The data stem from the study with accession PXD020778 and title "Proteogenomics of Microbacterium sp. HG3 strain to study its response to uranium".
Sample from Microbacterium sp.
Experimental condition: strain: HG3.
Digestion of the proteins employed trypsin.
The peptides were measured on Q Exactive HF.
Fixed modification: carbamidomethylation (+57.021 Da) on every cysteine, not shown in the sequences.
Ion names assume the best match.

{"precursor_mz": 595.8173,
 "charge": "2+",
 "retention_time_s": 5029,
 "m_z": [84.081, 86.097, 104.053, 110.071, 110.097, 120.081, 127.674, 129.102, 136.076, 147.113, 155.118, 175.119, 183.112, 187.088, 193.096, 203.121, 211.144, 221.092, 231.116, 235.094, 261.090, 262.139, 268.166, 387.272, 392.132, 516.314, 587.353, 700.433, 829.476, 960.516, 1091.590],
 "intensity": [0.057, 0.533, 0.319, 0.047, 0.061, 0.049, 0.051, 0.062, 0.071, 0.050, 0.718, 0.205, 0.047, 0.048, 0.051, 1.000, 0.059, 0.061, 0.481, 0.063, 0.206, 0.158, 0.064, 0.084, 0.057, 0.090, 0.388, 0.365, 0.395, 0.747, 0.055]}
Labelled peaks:
| m/z | ion |
|---|---|
| 175.119 | y1 +R |
| 387.272 | y3 +VL |
| 516.314 | y4 +E |
| 587.353 | y5 +A |
| 700.433 | y6 +L |
| 829.476 | y7 +E |
| 960.516 | y8 +M |
| 231.116 | b2 +VM |
| 203.121 | a2 |
| 261.090 | internal-ME |
| 392.132 | internal-MME |
| 86.097 | imm(L/I) |
| 104.053 | imm(M) |
Candidate sequences:
1. VMMELAEVLR (0.99)
Formula: C51H91N13O15S2
Calculated mass: 1189.6199 Da
Mass error: +0.1 ppm
Explained intensity: 73%
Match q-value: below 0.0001
Observed mass: 1189.620 Da